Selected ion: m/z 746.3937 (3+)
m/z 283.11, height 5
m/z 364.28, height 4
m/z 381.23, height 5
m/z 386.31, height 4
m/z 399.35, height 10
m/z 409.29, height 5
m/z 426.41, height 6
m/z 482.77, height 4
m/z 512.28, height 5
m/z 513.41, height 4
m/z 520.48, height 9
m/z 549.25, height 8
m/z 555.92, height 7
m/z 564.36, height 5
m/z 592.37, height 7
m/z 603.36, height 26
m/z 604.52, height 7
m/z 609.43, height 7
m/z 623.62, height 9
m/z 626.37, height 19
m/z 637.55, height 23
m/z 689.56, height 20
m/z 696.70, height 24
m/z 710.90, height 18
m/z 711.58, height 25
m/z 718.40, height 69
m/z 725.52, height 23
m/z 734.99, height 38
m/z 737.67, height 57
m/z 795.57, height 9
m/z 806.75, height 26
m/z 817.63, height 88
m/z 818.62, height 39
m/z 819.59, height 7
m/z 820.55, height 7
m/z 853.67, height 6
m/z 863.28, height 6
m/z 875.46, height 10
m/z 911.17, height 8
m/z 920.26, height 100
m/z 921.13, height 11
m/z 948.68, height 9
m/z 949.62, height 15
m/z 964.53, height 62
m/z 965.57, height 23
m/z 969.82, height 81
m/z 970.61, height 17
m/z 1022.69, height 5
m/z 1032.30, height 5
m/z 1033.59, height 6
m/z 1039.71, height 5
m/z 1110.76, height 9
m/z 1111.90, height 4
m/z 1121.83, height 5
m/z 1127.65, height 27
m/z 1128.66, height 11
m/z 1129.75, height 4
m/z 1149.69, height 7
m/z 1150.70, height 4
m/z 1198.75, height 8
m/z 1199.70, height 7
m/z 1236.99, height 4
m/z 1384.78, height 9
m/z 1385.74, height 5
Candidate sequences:
#1 GNKVNIVKGEAYFVDNNSLR (prob. 99%)
Elemental formula: C98H157N29O31 | Theoretical neutral mass: 2236.1600 Da | Explained intensity: 72% | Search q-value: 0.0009 | Neutral mass: 2236.159 Da | Order not shown by the fragments: G1-N2, G9-E10, N16-L19
Identified fragments: 920.26 y(16)++; 817.63 y(7); 969.82 y(17)++; 718.40 y(6); 964.53 y(8); 818.62 y(7) M+1; 1127.65 y(9); 603.36 y(5); 806.75 y(14)++; 965.57 y(8) M+1; 637.55 b(12)++; 725.52 b(7); 689.56 y(18)+++; 626.37 b(6); 710.90 b(13)++; 1128.66 y(9) M+1; 399.35 b(4); 520.48 b(10)++; 1384.78 y(12); 1110.76 b(11); 911.17 y(16)-H2O++; 1198.75 y(10); 609.43 b(6)-NH3; 555.92 b(11)++; 604.52 y(5) M+1; 853.67 b(8); 863.28 y(15)++; 1033.59 y(18)++; 409.29 y(7)++; 1385.74 y(12) M+1; 564.36 y(9)++; 283.11 b(3)-NH3; 381.23 b(4)-H2O; 1039.71 b(10); 1032.30 b(19)++; 482.77 y(8)++; 1111.90 b(11) M+1

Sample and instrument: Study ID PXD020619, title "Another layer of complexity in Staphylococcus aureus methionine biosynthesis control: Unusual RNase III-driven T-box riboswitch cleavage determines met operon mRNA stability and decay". The sample under study is from Staphylococcus aureus subsp. aureus str. Newman. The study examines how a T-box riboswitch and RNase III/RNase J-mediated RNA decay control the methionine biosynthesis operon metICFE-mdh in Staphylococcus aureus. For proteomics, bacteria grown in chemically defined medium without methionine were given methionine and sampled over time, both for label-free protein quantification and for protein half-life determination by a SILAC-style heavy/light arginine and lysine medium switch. Conditions of this sample: strain: Newman; material: cells; medium: chemically defined medium without methionine; treatment: methionine addition after methionine deprivation; dose: 10 mM methionine. Proteins were digested with trypsin. The fragment scans are low resolution (about ±0.5 m/z).